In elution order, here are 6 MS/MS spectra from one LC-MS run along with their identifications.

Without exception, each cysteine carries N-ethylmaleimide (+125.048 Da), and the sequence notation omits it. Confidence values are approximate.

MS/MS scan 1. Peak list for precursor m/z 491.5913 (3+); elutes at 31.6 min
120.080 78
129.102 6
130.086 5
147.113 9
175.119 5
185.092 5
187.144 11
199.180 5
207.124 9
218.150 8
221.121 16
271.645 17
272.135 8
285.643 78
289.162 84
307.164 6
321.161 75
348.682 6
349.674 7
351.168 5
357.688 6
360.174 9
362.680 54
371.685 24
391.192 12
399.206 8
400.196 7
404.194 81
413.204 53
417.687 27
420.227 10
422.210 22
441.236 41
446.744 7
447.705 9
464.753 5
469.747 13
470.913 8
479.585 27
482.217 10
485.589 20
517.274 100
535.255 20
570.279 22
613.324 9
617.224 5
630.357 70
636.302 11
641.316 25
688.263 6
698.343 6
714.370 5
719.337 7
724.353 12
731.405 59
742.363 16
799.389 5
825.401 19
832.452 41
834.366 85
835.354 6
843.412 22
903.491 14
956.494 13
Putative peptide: RFHEATTLIDNR 99%
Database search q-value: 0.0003
Stretches of unproven order: R1-H3, I9-D10
Fragment assignments: 120.08 (immonium F), 175.12 (y1), 221.12 (b3^2), 272.14 (y2-NH3), 285.64 (b4^2), 289.16 (y2), 321.16 (b5^2), 362.68 (b6-H2O^2), 371.69 (b6^2), 413.20 (b7-H2O^2), 422.21 (b7^2), 441.24 (b3), 469.75 (b8-H2O^2), 485.59 (precursor-H2O^3), 517.27 (y4), 570.28 (b4), 613.32 (a5), 630.36 (y5), 641.32 (b5), 714.37 (a6), 724.35 (b6-H2O), 731.41 (y6), 742.36 (b6), 825.40 (b7-H2O), 832.45 (y7), 843.41 (b7), 903.49 (y8), 956.49 (b8)

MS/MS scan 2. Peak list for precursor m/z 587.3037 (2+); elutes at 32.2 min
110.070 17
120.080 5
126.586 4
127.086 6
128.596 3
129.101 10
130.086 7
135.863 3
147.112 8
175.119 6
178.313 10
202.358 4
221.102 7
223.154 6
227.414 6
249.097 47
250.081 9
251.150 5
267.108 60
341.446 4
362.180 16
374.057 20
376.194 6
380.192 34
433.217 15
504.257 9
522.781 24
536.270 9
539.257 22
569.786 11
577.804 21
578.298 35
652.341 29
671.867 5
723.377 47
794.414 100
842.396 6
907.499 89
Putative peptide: EHLAALYSNR 99%
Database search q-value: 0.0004
Stretches of unproven order: S8-N9
Fragment assignments: 110.07 (immonium H), 175.12 (y1), 223.15 (int HL-CO), 249.10 (b2-H2O), 251.15 (int HL), 267.11 (b2), 362.18 (b3-H2O), 376.19 (y3), 380.19 (b3), 433.22 (b4-H2O), 504.26 (b5-H2O), 522.78 (y9^2), 539.26 (y4), 578.30 (precursor-H2O^2), 652.34 (y5), 723.38 (y6), 794.41 (y7), 907.50 (y8)

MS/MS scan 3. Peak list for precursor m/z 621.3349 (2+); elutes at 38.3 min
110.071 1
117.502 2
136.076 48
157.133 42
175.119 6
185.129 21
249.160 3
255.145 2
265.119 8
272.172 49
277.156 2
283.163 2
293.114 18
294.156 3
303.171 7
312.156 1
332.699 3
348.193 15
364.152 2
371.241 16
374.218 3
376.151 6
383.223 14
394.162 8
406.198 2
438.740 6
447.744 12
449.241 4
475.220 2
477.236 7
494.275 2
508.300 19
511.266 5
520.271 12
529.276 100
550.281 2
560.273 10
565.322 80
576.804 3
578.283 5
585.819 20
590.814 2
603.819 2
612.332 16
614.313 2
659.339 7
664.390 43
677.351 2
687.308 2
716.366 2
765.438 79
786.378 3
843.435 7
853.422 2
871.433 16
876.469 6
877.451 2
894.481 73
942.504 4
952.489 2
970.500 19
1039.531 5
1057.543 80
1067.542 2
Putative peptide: ALYETVGHVPR 99%
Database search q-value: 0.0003
Stretches of unproven order: none
Fragment assignments: 110.07 (immonium H), 136.08 (immonium Y), 157.13 (a2), 175.12 (y1), 185.13 (b2), 249.16 (int LY-CO), 255.15 (y2-NH3), 265.12 (int YE-CO), 272.17 (y2), 277.16 (int LY), 283.16 (y5^2), 293.11 (int YE), 294.16 (int VGH), 332.70 (y6^2), 348.19 (b3), 371.24 (y3), 374.22 (y7-H2O^2), 376.15 (int YET-H2O), 383.22 (y7^2), 394.16 (int YET), 406.20 (int LYE), 438.74 (y8-H2O^2), 447.74 (y8^2), 449.24 (a4), 477.24 (b4), 508.30 (y4), 520.27 (y9-H2O^2), 529.28 (y9^2), 560.27 (b5-H2O), 565.32 (y5), 578.28 (b5), 585.82 (y10^2), 612.33 (precursor-H2O^2), 659.34 (b6-H2O), 664.39 (y6), 677.35 (b6), 716.37 (b7-H2O), 765.44 (y7), 843.44 (a8), 853.42 (b8-H2O), 871.43 (b8), 876.47 (y8-H2O), 877.45 (y8-NH3), 894.48 (y8), 942.50 (a9), 952.49 (b9-H2O), 970.50 (b9), 1039.53 (y9-H2O), 1057.54 (y9)

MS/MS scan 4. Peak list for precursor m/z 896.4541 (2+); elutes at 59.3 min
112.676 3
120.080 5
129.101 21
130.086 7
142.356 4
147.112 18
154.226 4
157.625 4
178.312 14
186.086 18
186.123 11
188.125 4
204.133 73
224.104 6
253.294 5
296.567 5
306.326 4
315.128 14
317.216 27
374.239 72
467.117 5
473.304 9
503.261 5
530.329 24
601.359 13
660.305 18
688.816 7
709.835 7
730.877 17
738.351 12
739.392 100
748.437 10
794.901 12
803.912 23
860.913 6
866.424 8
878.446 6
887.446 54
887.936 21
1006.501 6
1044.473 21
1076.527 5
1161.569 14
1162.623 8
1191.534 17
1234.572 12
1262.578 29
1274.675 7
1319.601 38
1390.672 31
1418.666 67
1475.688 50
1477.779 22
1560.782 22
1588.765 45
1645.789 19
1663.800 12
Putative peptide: ANEPAFREEFAGVGLGK 99%
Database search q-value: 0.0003
Stretches of unproven order: A1-N2, P4-F6
Fragment assignments: 120.08 (immonium F), 129.10 (y1-H2O), 130.09 (y1-NH3), 147.11 (y1), 186.09 (b2), 186.12 (y2-H2O), 204.13 (y2), 315.13 (b3), 317.22 (y3), 374.24 (y4), 473.30 (y5), 530.33 (y6), 601.36 (y7), 660.31 (b12^2), 709.84 (b13^2), 730.88 (y14-NH3^2), 738.35 (b14^2), 739.39 (y14^2), 748.44 (y8), 794.90 (b15^2), 803.91 (y15^2), 887.45 (precursor-H2O^2), 887.94 (precursor-NH3^2), 1006.50 (y10), 1044.47 (b9), 1162.62 (y11), 1191.53 (b10), 1262.58 (b11), 1319.60 (b12), 1390.67 (a13), 1418.67 (b13), 1475.69 (b14), 1477.78 (y14), 1560.78 (a15), 1588.77 (b15), 1645.79 (b16)

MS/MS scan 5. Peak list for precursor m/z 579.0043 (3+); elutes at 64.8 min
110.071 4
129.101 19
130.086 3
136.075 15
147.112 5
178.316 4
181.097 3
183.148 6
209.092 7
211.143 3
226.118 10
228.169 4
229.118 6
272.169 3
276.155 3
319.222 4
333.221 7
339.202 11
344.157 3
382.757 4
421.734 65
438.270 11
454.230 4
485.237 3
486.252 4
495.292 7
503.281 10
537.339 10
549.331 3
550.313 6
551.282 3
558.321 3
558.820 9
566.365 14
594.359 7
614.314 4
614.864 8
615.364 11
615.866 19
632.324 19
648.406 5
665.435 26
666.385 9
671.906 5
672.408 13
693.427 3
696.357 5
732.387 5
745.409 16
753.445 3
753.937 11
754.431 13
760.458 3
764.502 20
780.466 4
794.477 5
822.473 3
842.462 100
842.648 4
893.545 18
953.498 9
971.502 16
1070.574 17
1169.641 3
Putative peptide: VKPQIVVEPLENLEK 99%
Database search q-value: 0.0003
Stretches of unproven order: V1-K2, P3-I5, N12-L13
Fragment assignments: 129.10 (y1-H2O), 130.09 (y1-NH3), 147.11 (y1), 211.14 (b2-NH3), 226.12 (int PQ), 228.17 (b2), 229.12 (int VE), 276.16 (y2), 333.22 (b6^2), 339.20 (int PQI), 382.76 (b7^2), 421.73 (y7^2), 438.27 (b8-H2O^2), 454.23 (int PLEN), 486.25 (y8^2), 503.28 (y4), 537.34 (int PQIVV), 566.37 (b5), 614.31 (y5-H2O), 632.32 (y5), 648.41 (b6-NH3), 665.44 (b6), 666.39 (int PQIVVE), 696.36 (int PLENLE), 745.41 (y6), 764.50 (b7), 842.46 (y7), 893.55 (b8), 953.50 (y8-H2O), 971.50 (y8), 1070.57 (y9), 1169.64 (y10)

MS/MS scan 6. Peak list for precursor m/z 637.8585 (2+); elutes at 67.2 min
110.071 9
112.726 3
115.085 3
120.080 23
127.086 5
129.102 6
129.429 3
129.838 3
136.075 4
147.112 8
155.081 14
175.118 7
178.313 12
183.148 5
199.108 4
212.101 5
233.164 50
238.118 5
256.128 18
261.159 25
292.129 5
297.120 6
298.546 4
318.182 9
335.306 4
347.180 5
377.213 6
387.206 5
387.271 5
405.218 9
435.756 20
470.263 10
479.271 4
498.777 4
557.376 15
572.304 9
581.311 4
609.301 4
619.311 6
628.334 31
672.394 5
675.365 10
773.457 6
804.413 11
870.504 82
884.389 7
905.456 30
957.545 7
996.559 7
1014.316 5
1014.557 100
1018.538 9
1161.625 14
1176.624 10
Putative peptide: IFGSPTDGILVR 99%
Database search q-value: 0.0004
Stretches of unproven order: T6-D7, G8-I9, L10-V11
Fragment assignments: 120.08 (immonium F), 175.12 (y1), 199.11 (int PT), 233.16 (a2), 261.16 (b2), 292.13 (int FGS), 318.18 (b3), 387.21 (b4-H2O), 387.27 (y3), 405.22 (b4), 435.76 (y8^2), 470.26 (y9-H2O^2), 479.27 (y9^2), 498.78 (y10-H2O^2), 557.38 (y5), 572.30 (y11-H2O^2), 581.31 (y11^2), 773.46 (y7), 870.50 (y8), 957.55 (y9), 1014.56 (y10), 1161.63 (y11)

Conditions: Species listed for the study: Yarrowia lipolytica and Rhodotorula toruloides. Sample conditions: strain: IFO0880; material: cells; method: label-free data-dependent acquisition, Orbitrap Fusion Lumos. The proteins were cleaved with trypsin. Ions fragmented via HCD.